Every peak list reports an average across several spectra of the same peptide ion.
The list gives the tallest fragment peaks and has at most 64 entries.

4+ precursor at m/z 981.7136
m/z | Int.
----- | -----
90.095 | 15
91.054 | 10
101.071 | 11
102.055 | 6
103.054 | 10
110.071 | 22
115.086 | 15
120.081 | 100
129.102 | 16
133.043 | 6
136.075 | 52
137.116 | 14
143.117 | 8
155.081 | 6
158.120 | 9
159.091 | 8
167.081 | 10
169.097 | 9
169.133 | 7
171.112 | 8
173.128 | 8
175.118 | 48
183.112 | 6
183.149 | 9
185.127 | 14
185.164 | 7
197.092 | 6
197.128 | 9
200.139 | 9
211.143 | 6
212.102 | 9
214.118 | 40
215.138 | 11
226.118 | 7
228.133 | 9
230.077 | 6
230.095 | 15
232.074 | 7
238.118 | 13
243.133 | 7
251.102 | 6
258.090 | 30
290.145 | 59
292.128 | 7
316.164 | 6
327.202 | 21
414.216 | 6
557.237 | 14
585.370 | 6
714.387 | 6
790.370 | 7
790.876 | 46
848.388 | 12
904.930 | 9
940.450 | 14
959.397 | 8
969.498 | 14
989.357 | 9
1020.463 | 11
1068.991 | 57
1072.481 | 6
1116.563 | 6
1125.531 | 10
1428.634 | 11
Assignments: 120.08 [immonium F] | 290.15 [y2] | 1068.99 [y18 2+] | 136.08 [immonium Y] | 175.12 [y1] | 790.88 [y13 2+] | 214.12 [b2] | 258.09 [int. PC[+57.0215]] | 110.07 [immonium H] | 327.20 [b3] | 230.10 [int. PC[+57.0215]-CO] | 185.13 [int. AI] | 557.24 [int. PC[+57.0215]AID] | 940.45 [y16 2+] | 848.39 [y14 2+] | 101.07 [immonium Q] | 1020.46 [y17 2+] | 1428.63 [b13] | 1125.53 [y19 2+] | 169.10 [int. AP] | 228.13 [int. NL] | 904.93 [y15 2+] | 200.14 [int. NL-CO] | 183.15 [int. LP-CO] | 959.40 [y8-NH3] | 171.11 [int. IG] | 143.12 [int. IG-CO] | 232.07 [int. C[+57.0215]A] | 292.13 [int. YQ] | 211.14 [int. LP] | 1072.48 [y9-NH3] | 102.06 [immonium E] | 133.04 [immonium C(cam)] | 197.09 [b2-NH3] | 230.08 [int. ND]
Possible sequences: {"VNLIGEHTDYNDGFVLPC[+57.0215]AIDYQTVISC[+57.0215]APRDDR": "90%"}
Mods: carbamidomethylation on C18 and carbamidomethylation on C28
Chemical formula: C169H259N47O57S2
Theoretical neutral mass: 3922.8254 Da
Intensity explained: 73%
Residues the ladder does not order: V1-N2, I4-G13, F14-V15, Y22-D32

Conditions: In terms of species, the sample is from Escherichia coli. Fragmented using HCD.